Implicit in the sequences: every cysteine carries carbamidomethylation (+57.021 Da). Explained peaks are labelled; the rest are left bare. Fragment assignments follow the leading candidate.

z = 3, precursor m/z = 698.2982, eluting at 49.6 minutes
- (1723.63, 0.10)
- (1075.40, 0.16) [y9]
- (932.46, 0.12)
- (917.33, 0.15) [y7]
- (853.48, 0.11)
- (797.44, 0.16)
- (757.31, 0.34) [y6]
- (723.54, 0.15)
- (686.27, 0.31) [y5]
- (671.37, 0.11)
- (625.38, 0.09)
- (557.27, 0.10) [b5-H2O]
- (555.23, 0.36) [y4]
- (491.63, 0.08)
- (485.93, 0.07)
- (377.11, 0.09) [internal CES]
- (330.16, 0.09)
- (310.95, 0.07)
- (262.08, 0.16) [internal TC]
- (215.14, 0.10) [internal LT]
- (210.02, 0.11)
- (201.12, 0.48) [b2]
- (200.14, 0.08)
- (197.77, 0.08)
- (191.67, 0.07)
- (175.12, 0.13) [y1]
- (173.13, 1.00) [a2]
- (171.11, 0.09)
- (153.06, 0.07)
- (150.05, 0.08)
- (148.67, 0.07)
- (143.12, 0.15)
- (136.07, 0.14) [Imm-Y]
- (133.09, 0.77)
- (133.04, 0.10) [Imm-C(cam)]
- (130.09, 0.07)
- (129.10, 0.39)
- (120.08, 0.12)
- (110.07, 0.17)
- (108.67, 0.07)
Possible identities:
1. SILTCESQVGTCAMCYGR	0.90
Chemical formula: C83H137N25O30S4 | Error: -5.6 ppm | Bonds covered: 7 of 17 | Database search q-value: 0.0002 | Protein's organism: Streptomyces coelicolor | Precursor neutral mass: 2091.873 Da | Order not fixed by the main ion series: S1-I2, L3-V9, G10-T11, C15-G17

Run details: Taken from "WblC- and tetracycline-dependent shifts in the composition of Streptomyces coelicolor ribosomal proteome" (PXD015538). This sample is of Streptomyces coelicolor A3(2) origin. Sample details: strain: A3(2); material: 70S ribosome fraction; genotype: wild type; treatment: untreated. Digestion: trypsin. MS/MS on Q Exactive, fragmentation by HCD.